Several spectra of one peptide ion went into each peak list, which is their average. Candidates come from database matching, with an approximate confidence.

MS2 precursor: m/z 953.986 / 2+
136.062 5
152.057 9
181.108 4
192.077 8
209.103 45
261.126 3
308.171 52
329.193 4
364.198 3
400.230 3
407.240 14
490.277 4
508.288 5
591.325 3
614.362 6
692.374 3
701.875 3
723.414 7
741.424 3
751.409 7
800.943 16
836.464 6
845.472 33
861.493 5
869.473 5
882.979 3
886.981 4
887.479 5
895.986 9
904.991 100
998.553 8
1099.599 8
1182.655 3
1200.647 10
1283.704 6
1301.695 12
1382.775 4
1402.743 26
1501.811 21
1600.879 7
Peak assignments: y3 at 329.19; y4 at 400.23; y6 at 614.36; y11 at 1182.66; y12 at 1283.70; y13 at 1382.78; y14 2+ at 741.42; b2 at 209.10; a2 at 181.11; parent-H3PO4 2+ at 904.99
Assignment: HAH[+79.9663]VVTTTTHKTLAGPR
Estimated probability: 0.99
Mods: phosphorylation on H3; Chemical formula: C79H132N27O26P; Theoretical neutral mass: 1905.9574 Da; Residues whose order the peaks leave open: H1-A2, T7-K11, T12-L13, G15-R17

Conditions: The sample analysed here came from Escherichia coli. Fragmentation = HCD.